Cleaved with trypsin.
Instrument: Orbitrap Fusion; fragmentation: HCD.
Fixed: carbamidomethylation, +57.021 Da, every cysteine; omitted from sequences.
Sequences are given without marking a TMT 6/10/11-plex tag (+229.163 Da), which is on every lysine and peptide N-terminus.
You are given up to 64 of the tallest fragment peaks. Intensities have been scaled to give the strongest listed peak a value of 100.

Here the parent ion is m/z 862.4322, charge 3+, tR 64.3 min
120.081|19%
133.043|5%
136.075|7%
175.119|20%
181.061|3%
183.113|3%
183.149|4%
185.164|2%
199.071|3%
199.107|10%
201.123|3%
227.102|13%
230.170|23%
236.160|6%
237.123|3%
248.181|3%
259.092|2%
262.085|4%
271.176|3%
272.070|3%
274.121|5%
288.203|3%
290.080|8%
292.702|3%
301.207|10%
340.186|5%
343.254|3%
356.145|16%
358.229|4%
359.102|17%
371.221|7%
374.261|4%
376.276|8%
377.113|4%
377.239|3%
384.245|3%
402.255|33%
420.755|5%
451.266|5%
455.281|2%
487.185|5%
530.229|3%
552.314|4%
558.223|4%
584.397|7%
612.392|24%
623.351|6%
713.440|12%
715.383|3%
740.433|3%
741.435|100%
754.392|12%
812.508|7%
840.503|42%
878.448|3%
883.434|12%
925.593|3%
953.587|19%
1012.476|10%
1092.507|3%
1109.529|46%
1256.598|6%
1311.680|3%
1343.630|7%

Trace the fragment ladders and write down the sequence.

For precursor m/z 862.4322 and charge 3+: neutral mass 2584.275 Da.

y-ion series, C-terminus onward, starting at 19.018 (water plus a proton):
y1 175.119: +156.101 = R
y2 288.203: +113.084 = L/I
y3 451.266: +163.063 = Y
y4 552.314: +101.048 = T
y5 623.351: +71.037 = A
y6 754.392: +131.041 = M
y7 883.434: +129.042 = E
y8 1012.476: +129.042 = E
y9 1109.529: +97.053 = P
y10 1256.598: +147.069 = F
y11 1343.630: +87.032 = S
MH+ minus the last y ion: 1241.65 = a gap that this step does not resolve

We read the b series from the N-terminus, starting from a proton (1.007):
b1 301.207: +300.200 = A with the terminal +229.16
b2 402.255: +101.048 = T
b4 612.392: +210.137 = a gap that could be L/I + P
b5 741.435: +129.043 = E
b6 840.503: +99.068 = V
b7 953.587: +113.084 = L/I

The complement of y 1343.630 lies 289.07 from b 953.587: a gap that could be C(+57.02) + E

Combined: AT{210.137}EVL{289.07}SFPEEMATYLR. These steps give only the mass of each gap. Each L may be isoleucine.

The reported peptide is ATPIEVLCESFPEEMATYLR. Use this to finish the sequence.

Gap 210.137 -> PI (210.137)
Gap 289.07 -> C[Carbamidomethyl]E (289.073)
Calculated mass 2584.276 Da; observed 2584.275 Da.

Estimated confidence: very high, 99%
Peak assignments: 120.081 imm(F), 133.043 imm(C(cam)), 136.075 imm(Y), 175.119 y1, 199.107 internal TP, 227.102 internal PE, 230.170 whole tag, 259.092 internal EE, 262.085 internal CE-CO, 271.176 y2-NH3, 272.070 internal CE-H2O, 274.121 internal LC, 288.203 y2, 290.080 internal CE, 301.207 b1, 340.186 internal PIE, 356.145 internal PEE, 359.102 internal CES-H2O, 374.261 a2, 377.113 internal CES, 384.245 b2-H2O, 402.255 b2, 451.266 y3, 487.185 internal PEEM, 552.314 y4, 558.223 internal PEEMA, 584.397 a4, 612.392 b4, 623.351 y5, 713.440 a5, 741.435 b5, 754.392 y6, 812.508 a6, 840.503 b6, 883.434 y7, 925.593 a7, 953.587 b7, 1012.476 y8, 1109.529 y9, 1256.598 y10, 1311.680 b10-H2O, 1343.630 y11